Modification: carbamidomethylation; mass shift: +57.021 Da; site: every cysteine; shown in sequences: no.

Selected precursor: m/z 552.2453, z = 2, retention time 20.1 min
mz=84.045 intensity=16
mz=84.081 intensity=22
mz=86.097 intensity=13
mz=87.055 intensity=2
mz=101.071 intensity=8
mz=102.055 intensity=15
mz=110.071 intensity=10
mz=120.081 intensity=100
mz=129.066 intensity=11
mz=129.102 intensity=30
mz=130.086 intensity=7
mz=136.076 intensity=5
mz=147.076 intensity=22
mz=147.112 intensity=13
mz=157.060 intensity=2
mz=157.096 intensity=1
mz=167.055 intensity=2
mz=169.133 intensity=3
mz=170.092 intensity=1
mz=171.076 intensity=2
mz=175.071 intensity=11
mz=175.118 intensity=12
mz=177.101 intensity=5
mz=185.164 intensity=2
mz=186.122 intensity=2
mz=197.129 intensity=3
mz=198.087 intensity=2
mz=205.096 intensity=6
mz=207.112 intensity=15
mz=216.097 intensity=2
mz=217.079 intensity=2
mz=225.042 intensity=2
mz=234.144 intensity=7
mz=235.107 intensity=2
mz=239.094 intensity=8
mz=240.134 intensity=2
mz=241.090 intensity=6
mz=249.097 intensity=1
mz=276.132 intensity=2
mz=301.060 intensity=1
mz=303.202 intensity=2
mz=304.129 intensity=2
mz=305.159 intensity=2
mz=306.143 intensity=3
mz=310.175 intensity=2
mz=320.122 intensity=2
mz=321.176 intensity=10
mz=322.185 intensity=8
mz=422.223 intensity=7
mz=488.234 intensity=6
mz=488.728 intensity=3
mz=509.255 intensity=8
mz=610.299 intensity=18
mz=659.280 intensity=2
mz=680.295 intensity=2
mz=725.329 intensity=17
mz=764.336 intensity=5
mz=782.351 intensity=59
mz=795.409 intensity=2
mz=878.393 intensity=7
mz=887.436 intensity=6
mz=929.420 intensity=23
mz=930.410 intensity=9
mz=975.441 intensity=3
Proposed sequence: SSFGDTSTSSK 99%
Modified residues: none
Molecular formula: C44H70N12O21
Monoisotopic mass: 1102.4778 Da
Precursor error: -1.6 ppm
Explained intensity: 68%
Backbone bonds with an ion: 9 of 10
Source protein: EPS15 (MEDL_4772, A0A8S3PZB6)
Location: 662-672
Protein's organism: Mytilus edulis
Neutral mass: 1102.476 Da
Residues the ladder does not order: none
Ions assigned: 120.081 is imm. F | 782.351 is y8 | 129.102 is y1-H2O | 929.420 is y9 | 147.076 is a2 | 84.081 is imm. K-NH3 | 610.299 is y6 | 725.329 is y7 | 207.112 is internal SF-CO | 147.112 is y1 | 175.071 is b2 | 321.176 is y3 | 509.255 is y5 | 422.223 is y4 | 234.144 is y2 | 130.086 is y1-NH3 | 205.096 is internal FG | 177.101 is internal FG-CO | 764.336 is y8-H2O | 320.122 is internal FGD | 304.129 is b3-H2O | 235.107 is internal SF | 157.060 is b2-H2O | 217.079 is internal DT

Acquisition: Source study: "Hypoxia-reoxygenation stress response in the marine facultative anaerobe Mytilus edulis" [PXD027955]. The sample was obtained from Mytilus edulis. The sample: material: digestive gland mitochondria; extract: phosphoprotein enrichment; treatment: hypoxia-reoxygenation (10 min anoxia, 15 min reoxygenation). Proteolysis: trypsin. MS instrument: Q Exactive.